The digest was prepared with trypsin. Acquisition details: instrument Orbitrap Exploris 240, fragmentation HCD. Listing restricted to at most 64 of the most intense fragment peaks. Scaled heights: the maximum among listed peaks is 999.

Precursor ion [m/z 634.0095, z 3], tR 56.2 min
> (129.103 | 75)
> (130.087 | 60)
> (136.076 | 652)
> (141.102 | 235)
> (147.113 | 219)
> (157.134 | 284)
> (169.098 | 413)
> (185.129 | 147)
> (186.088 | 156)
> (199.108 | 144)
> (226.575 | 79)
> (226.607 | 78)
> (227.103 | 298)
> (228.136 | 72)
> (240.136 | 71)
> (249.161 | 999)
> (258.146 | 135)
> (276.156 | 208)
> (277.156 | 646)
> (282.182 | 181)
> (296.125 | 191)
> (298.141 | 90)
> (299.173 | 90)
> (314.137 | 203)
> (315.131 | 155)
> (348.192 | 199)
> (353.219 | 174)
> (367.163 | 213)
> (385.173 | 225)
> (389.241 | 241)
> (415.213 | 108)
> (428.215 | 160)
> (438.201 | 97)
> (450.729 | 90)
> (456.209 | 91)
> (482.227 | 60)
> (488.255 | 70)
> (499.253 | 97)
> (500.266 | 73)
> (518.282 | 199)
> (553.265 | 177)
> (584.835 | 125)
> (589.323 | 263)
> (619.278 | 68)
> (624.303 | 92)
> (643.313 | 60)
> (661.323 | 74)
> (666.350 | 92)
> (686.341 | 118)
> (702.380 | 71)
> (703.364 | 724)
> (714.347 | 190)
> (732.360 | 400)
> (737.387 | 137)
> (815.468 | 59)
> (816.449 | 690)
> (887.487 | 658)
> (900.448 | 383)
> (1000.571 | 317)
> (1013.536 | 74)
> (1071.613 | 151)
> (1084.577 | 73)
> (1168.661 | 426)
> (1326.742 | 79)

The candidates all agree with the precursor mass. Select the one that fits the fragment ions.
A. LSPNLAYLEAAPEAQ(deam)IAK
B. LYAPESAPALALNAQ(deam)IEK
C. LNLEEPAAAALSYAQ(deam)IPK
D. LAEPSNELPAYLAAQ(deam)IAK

Choice B, LYAPESAPALALNAQ(deam)IEK. Matched b and y fragment ions: 1 for A, 20 for B, 2 for C and 2 for D.

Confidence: 0.99
Fragment ions:
mz,ion
129.103,y1-18
130.087,y1-17
136.076,imm(Y)
141.102,int. AP-28
147.113,y1
157.134,int. AL-28
169.098,int. AP
185.129,int. AL
186.088,int. NA
199.108,int. PE-28
227.103,int. PE
228.136,int. LN
240.136,int. APA
249.161,a2
258.146,y2-18
276.156,y2
277.156,b2
282.182,int. PAL
296.125,int. PES-18
298.141,int. APE
299.173,int. ALN
314.137,int. PES
315.131,int. NAQ(deam)
348.192,b3
353.219,int. APAL
385.173,int. APES
389.241,y3
428.215,int. LNAQ(deam)
482.227,int. PESAP
518.282,y4
553.265,int. PESAPA
584.835,y11(2+)
589.323,y5
643.313,b6-18
661.323,b6
686.341,y6-17
703.364,y6
714.347,b7-18
732.360,b7
816.449,y7
887.487,y8
900.448,b9
1000.571,y9
1013.536,b10
1071.613,y10
1084.577,b11
1168.661,y11
1326.742,y13